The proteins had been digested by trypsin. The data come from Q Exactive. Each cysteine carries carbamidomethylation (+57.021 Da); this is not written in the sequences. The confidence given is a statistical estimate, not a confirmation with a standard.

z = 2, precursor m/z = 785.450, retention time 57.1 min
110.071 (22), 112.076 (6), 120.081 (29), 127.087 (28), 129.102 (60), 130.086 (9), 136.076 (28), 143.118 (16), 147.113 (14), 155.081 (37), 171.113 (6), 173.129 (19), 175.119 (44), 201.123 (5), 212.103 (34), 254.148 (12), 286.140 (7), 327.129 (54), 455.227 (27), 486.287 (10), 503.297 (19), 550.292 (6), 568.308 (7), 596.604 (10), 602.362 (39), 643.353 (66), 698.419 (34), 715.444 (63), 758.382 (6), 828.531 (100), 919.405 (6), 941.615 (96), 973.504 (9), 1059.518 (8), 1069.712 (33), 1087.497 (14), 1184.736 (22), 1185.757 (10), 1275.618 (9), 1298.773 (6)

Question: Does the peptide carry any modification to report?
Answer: No, none.

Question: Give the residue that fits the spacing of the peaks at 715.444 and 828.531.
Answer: For a gap of 113.087, the match is leucine or isoleucine (L/I), with residue mass 113.084.

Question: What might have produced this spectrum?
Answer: SSPNDKLLLVQSLR, 99%

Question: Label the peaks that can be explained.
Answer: 173.129: internal SL-CO; 175.119: y1+; 201.123: internal SL; 212.103: internal PN; 327.129: internal PND; 455.227: internal PNDK; 503.297: y4+; 568.308: internal PNDKL; 602.362: y5+; 698.419: y12++; 715.444: y6+; 828.531: y7+; 941.615: y8+; 1069.712: y9+; 1184.736: y10+; 1298.773: y11+

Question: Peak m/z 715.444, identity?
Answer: The ion y6+ gives the peak at m/z 715.444; it corresponds to the last 6 residues (LVQSLR), charge 1+.

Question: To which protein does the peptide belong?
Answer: Calcium-transporting ATPase 8, plasma membrane-type (ACA8, Q9LF79), residues 761 to 774 (other genes whose proteins hold it: 3).

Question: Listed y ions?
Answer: y1, y4, y5, y6, y7, y8, y9, y10, y11 and y12.